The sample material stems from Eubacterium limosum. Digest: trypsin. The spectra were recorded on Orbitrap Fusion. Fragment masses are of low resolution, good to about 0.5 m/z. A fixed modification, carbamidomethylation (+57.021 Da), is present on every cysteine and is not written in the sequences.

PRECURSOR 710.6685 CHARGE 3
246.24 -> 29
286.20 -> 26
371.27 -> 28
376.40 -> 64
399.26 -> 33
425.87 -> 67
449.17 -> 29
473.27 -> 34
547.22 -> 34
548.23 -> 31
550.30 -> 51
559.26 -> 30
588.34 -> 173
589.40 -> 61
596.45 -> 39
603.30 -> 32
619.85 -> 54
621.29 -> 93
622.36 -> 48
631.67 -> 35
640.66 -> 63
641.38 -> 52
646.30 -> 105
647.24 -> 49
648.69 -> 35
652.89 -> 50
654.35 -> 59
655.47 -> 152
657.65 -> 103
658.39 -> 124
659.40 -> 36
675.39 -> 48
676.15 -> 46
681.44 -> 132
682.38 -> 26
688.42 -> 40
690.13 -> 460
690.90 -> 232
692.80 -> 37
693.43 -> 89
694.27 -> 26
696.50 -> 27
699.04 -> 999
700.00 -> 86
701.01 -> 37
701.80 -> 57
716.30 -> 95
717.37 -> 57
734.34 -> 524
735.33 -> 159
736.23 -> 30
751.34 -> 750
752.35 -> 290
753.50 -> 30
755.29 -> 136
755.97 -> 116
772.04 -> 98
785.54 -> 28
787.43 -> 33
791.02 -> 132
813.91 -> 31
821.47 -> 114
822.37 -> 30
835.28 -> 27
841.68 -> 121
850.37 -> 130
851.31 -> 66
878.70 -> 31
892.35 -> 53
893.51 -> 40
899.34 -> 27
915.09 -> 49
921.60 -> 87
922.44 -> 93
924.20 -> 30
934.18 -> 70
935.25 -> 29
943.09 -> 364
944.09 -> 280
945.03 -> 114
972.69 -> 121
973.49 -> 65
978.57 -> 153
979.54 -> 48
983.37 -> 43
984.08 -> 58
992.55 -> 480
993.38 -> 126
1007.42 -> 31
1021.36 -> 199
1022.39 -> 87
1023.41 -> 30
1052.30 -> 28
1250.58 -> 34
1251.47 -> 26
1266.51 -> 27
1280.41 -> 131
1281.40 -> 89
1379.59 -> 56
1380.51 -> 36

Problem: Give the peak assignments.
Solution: 246.24 y2, 473.27 y4, 588.34 y5, 751.34 y6, 850.37 y7, 921.60 y8, 619.85 y11 2+, 655.47 y12 2+, 699.04 y13 2+, 755.29 y14 2+, 791.02 y15 2+, 841.68 y16 2+, 915.09 y17 2+, 972.69 y18 2+, 449.17 b4, 550.30 b5, 621.29 b6, 734.34 b7, 821.47 b8, 892.35 b9, 1007.42 b10, 1280.41 b13, 1379.59 b14, 690.13 b14 2+, 772.04 b15 2+, 943.09 b18 2+, 992.55 b19 2+, 646.30 y12-H2O 2+, 716.30 b7-H2O, 681.44 b14-H2O 2+, 589.40 y5 13C, 622.36 b6 13C, 717.37 b7-H2O 13C, 735.33 b7 13C, 752.35 y6 13C, 822.37 b8 13C, 851.31 y7 13C, 1281.40 b13 13C, 1380.51 b14 13C

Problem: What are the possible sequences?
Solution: GEDFTALSADSDAVYDQVVK
Probability correct: 0.99